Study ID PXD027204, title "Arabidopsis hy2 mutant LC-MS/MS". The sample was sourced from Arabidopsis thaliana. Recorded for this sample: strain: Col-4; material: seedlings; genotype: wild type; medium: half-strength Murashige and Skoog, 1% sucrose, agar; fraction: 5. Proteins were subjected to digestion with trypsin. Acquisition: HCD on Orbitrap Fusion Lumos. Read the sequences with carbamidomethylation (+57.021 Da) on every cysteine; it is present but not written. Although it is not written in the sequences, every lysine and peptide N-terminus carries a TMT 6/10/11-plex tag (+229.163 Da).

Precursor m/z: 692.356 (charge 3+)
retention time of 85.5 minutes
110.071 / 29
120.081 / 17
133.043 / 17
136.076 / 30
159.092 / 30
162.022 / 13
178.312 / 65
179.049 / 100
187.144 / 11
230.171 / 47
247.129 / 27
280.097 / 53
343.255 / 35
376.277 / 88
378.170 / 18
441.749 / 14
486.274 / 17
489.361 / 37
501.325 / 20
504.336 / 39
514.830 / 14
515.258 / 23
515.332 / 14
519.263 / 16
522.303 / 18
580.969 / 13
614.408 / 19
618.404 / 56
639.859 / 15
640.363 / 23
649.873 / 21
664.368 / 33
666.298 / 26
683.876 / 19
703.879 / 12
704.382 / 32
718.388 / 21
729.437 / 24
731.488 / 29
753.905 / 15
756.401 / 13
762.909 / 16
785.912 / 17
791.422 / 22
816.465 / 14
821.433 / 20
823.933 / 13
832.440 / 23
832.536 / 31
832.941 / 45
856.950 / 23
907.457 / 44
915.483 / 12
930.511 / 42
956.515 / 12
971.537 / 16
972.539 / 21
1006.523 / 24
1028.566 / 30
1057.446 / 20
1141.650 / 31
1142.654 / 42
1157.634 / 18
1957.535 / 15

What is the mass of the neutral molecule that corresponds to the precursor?
Take the m/z, subtract 1.00728, multiply what remains by 3, and you get 2074.046 Da.

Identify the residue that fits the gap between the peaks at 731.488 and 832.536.
Delta = 101.048; match: threonine (T) (residue mass 101.048).

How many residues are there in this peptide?
13 amino acid residues.

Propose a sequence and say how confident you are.
SSDM(ox)YNNWTIELK
Reliability: almost certain

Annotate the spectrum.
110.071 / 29 none
120.081 / 17 none
133.043 / 17 none
136.076 / 30 immonium Y
159.092 / 30 immonium W
162.022 / 13 none
178.312 / 65 none
179.049 / 100 none
187.144 / 11 none
230.171 / 47 whole tag
247.129 / 27 none
280.097 / 53 none
343.255 / 35 none
376.277 / 88 y1
378.170 / 18 none
441.749 / 14 none
486.274 / 17 none
489.361 / 37 y2
501.325 / 20 none
504.336 / 39 none
514.830 / 14 none
515.258 / 23 none
515.332 / 14 none
519.263 / 16 b3
522.303 / 18 none
580.969 / 13 none
614.408 / 19 none
618.404 / 56 y3
639.859 / 15 none
640.363 / 23 none
649.873 / 21 none
664.368 / 33 none
666.298 / 26 b4
683.876 / 19 none
703.879 / 12 none
704.382 / 32 none
718.388 / 21 none
729.437 / 24 none
731.488 / 29 y4
753.905 / 15 none
756.401 / 13 none
762.909 / 16 none
785.912 / 17 none
791.422 / 22 none
816.465 / 14 none
821.433 / 20 none
823.933 / 13 none
832.440 / 23 none
832.536 / 31 y5
832.941 / 45 none
856.950 / 23 none
907.457 / 44 none
915.483 / 12 none
930.511 / 42 none
956.515 / 12 none
971.537 / 16 none
972.539 / 21 none
1006.523 / 24 none
1028.566 / 30 none
1057.446 / 20 b7
1141.650 / 31 none
1142.654 / 42 none
1157.634 / 18 none
1957.535 / 15 none

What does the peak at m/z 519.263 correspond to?
The ion b3 accounts for m/z 519.263: the first 3 residues (SSD), charge 1+.